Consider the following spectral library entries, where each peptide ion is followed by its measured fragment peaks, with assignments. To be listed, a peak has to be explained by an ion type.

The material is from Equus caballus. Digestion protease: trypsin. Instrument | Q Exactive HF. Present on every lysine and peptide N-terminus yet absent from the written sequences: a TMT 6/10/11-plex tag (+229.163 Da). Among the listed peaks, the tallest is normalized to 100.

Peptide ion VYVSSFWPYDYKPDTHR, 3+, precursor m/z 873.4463
110.072(47) Imm-H
120.081(51) Imm-F
136.076(14) Imm-Y
159.092(55) Imm-W
175.119(36) y(1)
230.170(100) cleaved tag
301.244(26) a(1)
329.238(47) b(1)
413.225(48) y(3)
451.194(14) int. PDTH
492.302(25) b(2)
573.317(29) y(7)^2
591.370(18) b(3)
625.305(17) y(5)
678.402(14) b(4)
747.422(13) b(5)-H2O
760.888(20) y(10)^2
765.434(24) b(5)
884.508(11) a(6)
894.493(11) b(6)-H2O
896.470(9) int. PYDYK
912.502(25) b(6)
1098.582(15) b(7)
1145.632(11) y(7)
1520.770(33) y(10)
Confidence: firm, 99%